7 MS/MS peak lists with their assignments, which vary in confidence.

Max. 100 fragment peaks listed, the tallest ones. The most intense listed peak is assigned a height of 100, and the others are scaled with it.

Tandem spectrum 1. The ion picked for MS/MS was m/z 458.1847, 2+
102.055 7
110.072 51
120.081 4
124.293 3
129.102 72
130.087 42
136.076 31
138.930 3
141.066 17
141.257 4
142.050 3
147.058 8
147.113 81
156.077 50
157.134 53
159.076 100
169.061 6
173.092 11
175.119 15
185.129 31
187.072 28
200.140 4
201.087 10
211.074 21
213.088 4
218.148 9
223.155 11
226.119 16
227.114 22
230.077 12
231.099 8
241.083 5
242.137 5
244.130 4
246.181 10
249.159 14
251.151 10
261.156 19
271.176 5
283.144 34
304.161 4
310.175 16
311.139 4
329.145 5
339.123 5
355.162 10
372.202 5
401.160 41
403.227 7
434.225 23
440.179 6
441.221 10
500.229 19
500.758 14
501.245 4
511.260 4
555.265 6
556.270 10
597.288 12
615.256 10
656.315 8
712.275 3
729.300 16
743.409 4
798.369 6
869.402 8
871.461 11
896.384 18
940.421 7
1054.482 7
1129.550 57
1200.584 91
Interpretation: DANDVC[+71.0371]AH - 90%
Protein's organism: Bacillus subtilis
Measured neutral mass: 914.355 Da
Fragment matches:
  159.076 a2
  110.072 H immonium
  156.077 y1
  401.160 y3
  187.072 b2
  227.114 y2
  500.229 y4
  729.300 y6
  615.256 y5
  169.061 b2-H2O
  329.145 internal NDV
  712.275 y6-NH3

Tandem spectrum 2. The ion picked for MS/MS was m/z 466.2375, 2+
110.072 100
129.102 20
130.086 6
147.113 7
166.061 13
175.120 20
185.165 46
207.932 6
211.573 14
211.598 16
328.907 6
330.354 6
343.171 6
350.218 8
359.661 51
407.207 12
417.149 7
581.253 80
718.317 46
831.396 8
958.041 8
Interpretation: VIHC[+71.0371]MTR as its M+1 isotope - 90%
Protein's organism: Bacillus subtilis
Measured neutral mass: 930.460 Da (M+1 peak)
Fragment matches:
  110.072 H immonium
  581.253 y4
  359.661 y5^2
  718.317 y5
  185.165 a2
  175.120 y1
  407.207 y3
  350.218 b3
  831.396 y6

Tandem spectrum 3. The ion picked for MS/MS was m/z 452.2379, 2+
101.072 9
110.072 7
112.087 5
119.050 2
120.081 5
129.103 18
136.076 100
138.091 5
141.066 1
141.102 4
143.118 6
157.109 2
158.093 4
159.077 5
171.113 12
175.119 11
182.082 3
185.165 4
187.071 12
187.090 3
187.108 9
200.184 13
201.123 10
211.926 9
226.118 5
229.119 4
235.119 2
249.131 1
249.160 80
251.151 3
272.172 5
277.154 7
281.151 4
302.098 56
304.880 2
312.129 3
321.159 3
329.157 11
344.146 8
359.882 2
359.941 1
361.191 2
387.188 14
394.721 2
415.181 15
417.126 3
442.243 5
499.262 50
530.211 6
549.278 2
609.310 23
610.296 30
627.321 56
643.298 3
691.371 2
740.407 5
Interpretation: YIQGLN[-17.0265]GR - 70%
Measured neutral mass: 902.461 Da
Fragment matches:
  136.076 Y immonium
  249.160 a2
  627.321 y6
  499.262 y5
  610.296 y6-NH3
  171.113 internal GL
  329.157 y3
  175.119 y1
  101.072 Q immonium
  277.154 b2
  143.118 internal GL-CO
  442.243 y4
  112.087 R-NH3 immonium
  740.407 y7
  158.093 y1-NH3
  312.129 y3-NH3
  157.109 y1-H2O

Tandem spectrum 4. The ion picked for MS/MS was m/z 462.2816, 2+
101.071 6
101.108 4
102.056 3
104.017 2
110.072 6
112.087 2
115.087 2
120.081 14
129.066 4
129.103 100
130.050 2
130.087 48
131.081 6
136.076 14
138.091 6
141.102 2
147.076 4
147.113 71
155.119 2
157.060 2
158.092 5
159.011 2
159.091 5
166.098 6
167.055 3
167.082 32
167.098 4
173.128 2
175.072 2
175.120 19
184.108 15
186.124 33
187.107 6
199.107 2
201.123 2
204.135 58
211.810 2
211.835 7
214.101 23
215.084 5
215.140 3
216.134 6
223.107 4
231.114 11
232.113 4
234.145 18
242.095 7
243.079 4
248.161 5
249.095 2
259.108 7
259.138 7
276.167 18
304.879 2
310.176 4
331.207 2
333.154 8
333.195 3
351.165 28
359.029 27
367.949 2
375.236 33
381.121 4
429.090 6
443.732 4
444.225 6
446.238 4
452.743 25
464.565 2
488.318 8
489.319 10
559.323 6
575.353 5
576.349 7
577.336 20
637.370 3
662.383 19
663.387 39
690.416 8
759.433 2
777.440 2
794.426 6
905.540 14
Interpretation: KTFSLLSK - 30%
Measured neutral mass: 922.549 Da
Fragment matches:
  129.103 y1-H2O
  147.113 y1
  130.087 y1-NH3
  577.336 b5
  234.145 y2
  120.081 F immonium
  690.416 b6
  559.323 b5-H2O
  216.134 y2-H2O
  446.238 b4-H2O
  101.108 a1
  759.433 b7-H2O

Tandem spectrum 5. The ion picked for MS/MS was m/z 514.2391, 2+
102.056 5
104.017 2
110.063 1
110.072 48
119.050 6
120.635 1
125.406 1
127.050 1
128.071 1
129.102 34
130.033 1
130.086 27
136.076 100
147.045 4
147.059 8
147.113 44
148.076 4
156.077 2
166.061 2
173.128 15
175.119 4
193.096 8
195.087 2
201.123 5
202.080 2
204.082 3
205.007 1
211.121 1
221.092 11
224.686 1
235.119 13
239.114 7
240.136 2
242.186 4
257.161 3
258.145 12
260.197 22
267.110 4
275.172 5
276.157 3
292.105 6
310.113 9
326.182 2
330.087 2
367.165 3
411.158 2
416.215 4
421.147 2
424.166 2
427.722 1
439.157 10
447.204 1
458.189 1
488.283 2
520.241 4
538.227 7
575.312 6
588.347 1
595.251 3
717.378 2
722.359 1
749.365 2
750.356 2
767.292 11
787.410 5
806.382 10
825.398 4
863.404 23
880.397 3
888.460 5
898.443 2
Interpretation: YGGC[+71.0371]SNVQK as its M+1 isotope - 90%
Protein's organism: Bacillus subtilis
Measured neutral mass: 1026.464 Da (M+1 peak)
Fragment matches:
  136.076 Y immonium
  147.113 y1
  129.102 y1-H2O
  130.086 y1-NH3
  863.404 y8
  258.145 y2-NH3
  221.092 b2
  806.382 y7
  193.096 a2
  575.312 y5
  275.172 y2
  257.161 y2-H2O
  488.283 y4
  749.365 y6
  202.080 internal SN

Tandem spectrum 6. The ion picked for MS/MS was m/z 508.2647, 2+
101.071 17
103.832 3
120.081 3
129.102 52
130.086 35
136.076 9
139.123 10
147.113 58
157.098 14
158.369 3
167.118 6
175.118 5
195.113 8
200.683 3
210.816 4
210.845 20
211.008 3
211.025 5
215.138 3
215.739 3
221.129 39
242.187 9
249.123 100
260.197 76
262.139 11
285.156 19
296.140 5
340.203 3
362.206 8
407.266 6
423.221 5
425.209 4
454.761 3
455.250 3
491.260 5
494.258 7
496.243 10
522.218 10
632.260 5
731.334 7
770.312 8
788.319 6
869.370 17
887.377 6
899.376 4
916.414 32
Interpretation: KLYNAYDK as its M+1 isotope - 85%
PTMs: none
Cleavages seen: 5 of 7
Protein's organism: Bacillus subtilis
Measured neutral mass: 1014.515 Da (M+1 peak)
Fragment matches:
  147.113 y1
  129.102 y1-H2O
  130.086 y1-NH3
  262.139 y2
  496.243 y4
  242.187 b2
  136.076 Y immonium
  425.209 y3

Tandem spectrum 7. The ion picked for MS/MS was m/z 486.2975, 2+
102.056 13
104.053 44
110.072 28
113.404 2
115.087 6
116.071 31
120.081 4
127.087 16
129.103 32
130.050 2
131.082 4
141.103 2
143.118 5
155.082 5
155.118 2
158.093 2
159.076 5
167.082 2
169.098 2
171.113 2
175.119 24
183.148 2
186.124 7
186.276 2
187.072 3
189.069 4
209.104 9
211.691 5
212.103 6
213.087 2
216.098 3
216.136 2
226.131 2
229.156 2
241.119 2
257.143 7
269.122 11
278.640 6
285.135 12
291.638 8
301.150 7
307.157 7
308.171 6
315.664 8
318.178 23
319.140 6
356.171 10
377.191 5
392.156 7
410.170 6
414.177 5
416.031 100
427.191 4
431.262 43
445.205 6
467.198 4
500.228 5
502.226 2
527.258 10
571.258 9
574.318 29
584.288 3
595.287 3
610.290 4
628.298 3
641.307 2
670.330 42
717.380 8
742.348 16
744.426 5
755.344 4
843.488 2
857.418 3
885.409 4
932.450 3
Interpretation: KVLEAIE[+14.0157]R - 40%
Measured neutral mass: 970.580 Da
Fragment matches:
  431.262 y3
  175.119 y1
  318.178 y2
  102.056 E immonium
  301.150 y2-NH3
  744.426 y6
  843.488 y7
  158.093 y1-NH3

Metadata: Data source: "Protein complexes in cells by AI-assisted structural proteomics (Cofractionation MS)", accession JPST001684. Sample origin: Bacillus subtilis subsp. subtilis str. 168. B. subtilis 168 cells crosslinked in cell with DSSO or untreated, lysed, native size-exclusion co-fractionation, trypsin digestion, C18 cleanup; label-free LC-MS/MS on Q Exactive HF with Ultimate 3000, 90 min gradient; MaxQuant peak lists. Proteolytic enzyme: trypsin.